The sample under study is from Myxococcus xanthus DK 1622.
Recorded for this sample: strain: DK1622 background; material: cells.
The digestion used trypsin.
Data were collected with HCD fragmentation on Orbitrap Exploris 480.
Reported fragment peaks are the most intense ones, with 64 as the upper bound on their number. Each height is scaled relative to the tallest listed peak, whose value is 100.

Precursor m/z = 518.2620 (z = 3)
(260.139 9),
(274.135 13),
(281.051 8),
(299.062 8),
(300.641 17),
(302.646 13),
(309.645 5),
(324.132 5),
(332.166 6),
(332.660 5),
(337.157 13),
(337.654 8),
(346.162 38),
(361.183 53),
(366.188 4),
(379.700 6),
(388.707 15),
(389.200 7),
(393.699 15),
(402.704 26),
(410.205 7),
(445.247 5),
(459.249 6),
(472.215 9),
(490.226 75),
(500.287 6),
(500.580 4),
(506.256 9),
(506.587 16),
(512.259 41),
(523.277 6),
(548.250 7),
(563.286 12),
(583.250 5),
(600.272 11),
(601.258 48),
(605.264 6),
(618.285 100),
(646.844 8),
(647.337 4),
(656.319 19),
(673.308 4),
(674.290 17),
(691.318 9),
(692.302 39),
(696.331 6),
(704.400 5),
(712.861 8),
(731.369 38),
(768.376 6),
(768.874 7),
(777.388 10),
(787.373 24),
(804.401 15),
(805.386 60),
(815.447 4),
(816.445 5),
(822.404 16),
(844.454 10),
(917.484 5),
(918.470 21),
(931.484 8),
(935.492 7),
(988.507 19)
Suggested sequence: QLGEHGSLLQEGER [near certain, 99%]
Modified residues: none
Elemental formula: C64H105N21O24
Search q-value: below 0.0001
Source protein: Chaperone protein HscA homolog (hscA, Q1D2G2)
Protein's organism: Myxococcus xanthus
Order taken from the database: G3-E4, G12-R14
Annotated peaks:
274.135,b5-H2O++
300.641,y5-H2O++
302.646,b6-H2O++
309.645,y5++
324.132,internal GEH
346.162,b7-H2O++
361.183,y3
366.188,y6++
402.704,b8-H2O++
410.205,b4-H2O
459.249,b9-H2O++
472.215,y4-H2O
490.226,y4
512.259,precursor-H2O+++
523.277,b10-H2O++
548.250,b5-NH3
563.286,y10++
600.272,y5-H2O
601.258,y5-NH3
605.264,b6-NH3
618.285,y5
656.319,y12++
691.318,b7-H2O
692.302,b7-NH3
712.861,y13++
731.369,y6
804.401,b8-H2O
805.386,b8-NH3
822.404,b8
844.454,y7
917.484,b9-H2O
918.470,b9-NH3
931.484,y8
935.492,b9
988.507,y9